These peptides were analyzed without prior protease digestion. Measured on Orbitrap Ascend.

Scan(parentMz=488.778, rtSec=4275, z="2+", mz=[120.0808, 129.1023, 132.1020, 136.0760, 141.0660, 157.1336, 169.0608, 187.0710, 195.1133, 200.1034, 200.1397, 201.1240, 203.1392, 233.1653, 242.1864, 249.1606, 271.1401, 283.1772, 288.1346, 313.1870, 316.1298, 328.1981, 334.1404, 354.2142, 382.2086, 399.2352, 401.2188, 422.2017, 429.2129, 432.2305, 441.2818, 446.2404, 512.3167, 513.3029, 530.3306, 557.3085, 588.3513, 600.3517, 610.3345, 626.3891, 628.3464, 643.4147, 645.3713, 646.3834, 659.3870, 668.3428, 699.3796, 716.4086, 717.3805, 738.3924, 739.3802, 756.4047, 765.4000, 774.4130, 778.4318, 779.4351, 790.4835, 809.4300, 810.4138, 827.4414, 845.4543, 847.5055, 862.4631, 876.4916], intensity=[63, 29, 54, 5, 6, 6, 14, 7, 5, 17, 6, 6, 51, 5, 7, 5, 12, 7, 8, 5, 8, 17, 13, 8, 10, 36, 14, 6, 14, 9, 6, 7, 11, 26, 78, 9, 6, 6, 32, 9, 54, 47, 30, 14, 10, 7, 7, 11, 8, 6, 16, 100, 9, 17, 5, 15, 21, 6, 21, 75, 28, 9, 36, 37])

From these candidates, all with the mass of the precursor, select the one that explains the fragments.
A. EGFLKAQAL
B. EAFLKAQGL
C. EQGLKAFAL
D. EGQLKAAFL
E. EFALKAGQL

A, that is, EGFLKAQAL. Counting the matched b and y ions gives 10 for A, 3 for B, 5 for C, 5 for D and 4 for E.

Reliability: confident, 99%
Interpreted peaks: 132.1020: y(1), 203.1392: y(2), 530.3306: y(5), 643.4147: y(6), 790.4835: y(7), 847.5055: y(8), 187.0710: b(2), 334.1404: b(3), 774.4130: b(7), 845.4543: b(8), 313.1870: y(3)-H2O, 513.3029: y(5)-NH3, 626.3891: y(6)-NH3, 169.0608: b(2)-H2O, 316.1298: b(3)-H2O, 429.2129: b(4)-H2O, 557.3085: b(5)-H2O, 628.3464: b(6)-H2O, 756.4047: b(7)-H2O, 827.4414: b(8)-H2O, 200.1034: int AQ, 200.1397: int KA, 242.1864: int LK, 271.1401: int AQA, 328.1981: int KAQ, 399.2352: int KAQA, 441.2818: int LKAQ, 120.0808: Imm-F